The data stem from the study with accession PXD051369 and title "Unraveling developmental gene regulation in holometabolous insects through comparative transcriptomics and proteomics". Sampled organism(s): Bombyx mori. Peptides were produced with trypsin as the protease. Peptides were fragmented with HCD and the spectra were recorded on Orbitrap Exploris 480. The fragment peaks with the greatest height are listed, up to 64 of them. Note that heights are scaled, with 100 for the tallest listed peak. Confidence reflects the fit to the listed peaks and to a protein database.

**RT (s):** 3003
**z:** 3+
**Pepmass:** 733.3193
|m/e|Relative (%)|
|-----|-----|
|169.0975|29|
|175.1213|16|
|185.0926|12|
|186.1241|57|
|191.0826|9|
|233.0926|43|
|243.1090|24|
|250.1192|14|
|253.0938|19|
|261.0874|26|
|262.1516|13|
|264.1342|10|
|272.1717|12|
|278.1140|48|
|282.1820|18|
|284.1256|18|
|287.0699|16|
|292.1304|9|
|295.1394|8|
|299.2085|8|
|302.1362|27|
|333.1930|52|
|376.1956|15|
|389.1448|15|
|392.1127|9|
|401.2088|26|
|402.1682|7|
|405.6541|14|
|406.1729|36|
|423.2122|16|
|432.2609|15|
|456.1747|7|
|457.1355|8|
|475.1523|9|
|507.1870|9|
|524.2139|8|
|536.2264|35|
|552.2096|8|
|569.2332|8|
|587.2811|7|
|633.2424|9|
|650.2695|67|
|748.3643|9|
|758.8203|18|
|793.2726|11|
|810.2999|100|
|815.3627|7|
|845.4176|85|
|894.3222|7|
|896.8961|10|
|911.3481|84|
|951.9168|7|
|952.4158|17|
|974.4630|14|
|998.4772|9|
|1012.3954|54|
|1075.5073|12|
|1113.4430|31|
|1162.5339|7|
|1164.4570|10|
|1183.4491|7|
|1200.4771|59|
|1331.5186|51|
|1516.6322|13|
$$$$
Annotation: 175.12 is y1, 262.15 is y2, 376.20 is y3, 536.23 is y4, 650.27 is y5, 810.30 is y6, 405.65 is y6 2+, 911.35 is y7, 456.17 is y7 2+, 1012.40 is y8, 1113.44 is y9, 1200.48 is y10, 1331.52 is y11, 1516.63 is y12, 758.82 is y12 2+, 815.36 is y13 2+, 896.90 is y14 2+, 278.11 is b2, 406.17 is b3, 569.23 is b4, 998.48 is b7, 633.24 is y5-NH3, 793.27 is y6-NH3, 894.32 is y7-NH3, 1183.45 is y10-NH3, 951.92 is y15-H2O 2+, 952.42 is y15-NH3 2+, 261.09 is b2-NH3, 389.14 is b3-NH3, 552.21 is b4-NH3, 250.12 is a2, 243.11 is int NQ, 264.13 is int QY-CO, 292.13 is int QY, 299.21 is int LK[+57.0215]
Potential peptides:
1. YNQYLK[+57.0215]MSTTTC[+57.0215]NC[+57.0215]NSR - 0.90
Mods: carbamidomethylation on K6, carbamidomethylation on C12 and carbamidomethylation on C14
Theoretical neutral mass: 2196.9351 Da
Mass error: +0.5 ppm
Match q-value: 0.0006
Residues whose order the peaks leave open: Y1-N2